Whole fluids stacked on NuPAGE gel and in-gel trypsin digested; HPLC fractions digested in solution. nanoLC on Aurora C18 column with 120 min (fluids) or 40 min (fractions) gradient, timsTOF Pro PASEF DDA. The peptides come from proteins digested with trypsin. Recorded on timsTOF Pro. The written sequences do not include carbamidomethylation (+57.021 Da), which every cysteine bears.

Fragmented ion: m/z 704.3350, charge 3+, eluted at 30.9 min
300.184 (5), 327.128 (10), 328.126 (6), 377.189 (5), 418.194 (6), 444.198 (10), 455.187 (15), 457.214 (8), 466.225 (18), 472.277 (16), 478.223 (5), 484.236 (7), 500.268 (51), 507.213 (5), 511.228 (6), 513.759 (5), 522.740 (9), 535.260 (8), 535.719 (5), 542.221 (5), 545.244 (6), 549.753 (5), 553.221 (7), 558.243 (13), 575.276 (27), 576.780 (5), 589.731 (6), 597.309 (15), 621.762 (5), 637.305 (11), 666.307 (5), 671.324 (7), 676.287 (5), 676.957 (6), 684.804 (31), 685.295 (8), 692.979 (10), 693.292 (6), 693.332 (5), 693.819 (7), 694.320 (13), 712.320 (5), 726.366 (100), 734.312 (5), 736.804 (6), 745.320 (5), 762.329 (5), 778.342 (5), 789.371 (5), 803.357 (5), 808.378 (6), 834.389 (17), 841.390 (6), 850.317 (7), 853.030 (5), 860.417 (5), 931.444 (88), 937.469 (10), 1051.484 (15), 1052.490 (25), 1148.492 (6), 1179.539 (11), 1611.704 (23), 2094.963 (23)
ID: KEELPEPNDQPYINHCK
Confidence: very high, 99%
Chemical formula: C91H139N25O31S | Calculated mass: 2109.9790 Da | Backbone bonds with an ion: 9 of 16 | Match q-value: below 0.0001 | Measured neutral mass: 2109.983 Da | Order not shown by the fragments: K1-L4, P5-E6, P7-N8, H15-K17
Assignments:
300.184 5 unassigned
327.128 10 internal PND
328.126 6 unassigned
377.189 5 unassigned
418.194 6 unassigned
444.198 10 y3
455.187 15 internal PNDQ
457.214 8 unassigned
466.225 18 y7++
472.277 16 a4
478.223 5 unassigned
484.236 7 unassigned
500.268 51 b4
507.213 5 unassigned
511.228 6 unassigned
513.759 5 unassigned
522.740 9 unassigned
535.260 8 unassigned
535.719 5 unassigned
542.221 5 unassigned
545.244 6 unassigned
549.753 5 unassigned
553.221 7 internal PEPND
558.243 13 y4
575.276 27 unassigned
576.780 5 unassigned
589.731 6 unassigned
597.309 15 unassigned
621.762 5 unassigned
637.305 11 unassigned
666.307 5 unassigned
671.324 7 y5
676.287 5 unassigned
676.957 6 unassigned
684.804 31 y11-NH3++
685.295 8 unassigned
692.979 10 unassigned
693.292 6 unassigned
693.332 5 unassigned
693.819 7 unassigned
694.320 13 unassigned
712.320 5 b12-NH3++
726.366 100 b6
734.312 5 unassigned
736.804 6 unassigned
745.320 5 unassigned
762.329 5 unassigned
778.342 5 unassigned
789.371 5 unassigned
803.357 5 unassigned
808.378 6 unassigned
834.389 17 y6
841.390 6 unassigned
850.317 7 unassigned
853.030 5 unassigned
860.417 5 unassigned
931.444 88 y7
937.469 10 b8
1051.484 15 unassigned
1052.490 25 b9
1148.492 6 unassigned
1179.539 11 unassigned
1611.704 23 y13
2094.963 23 unassigned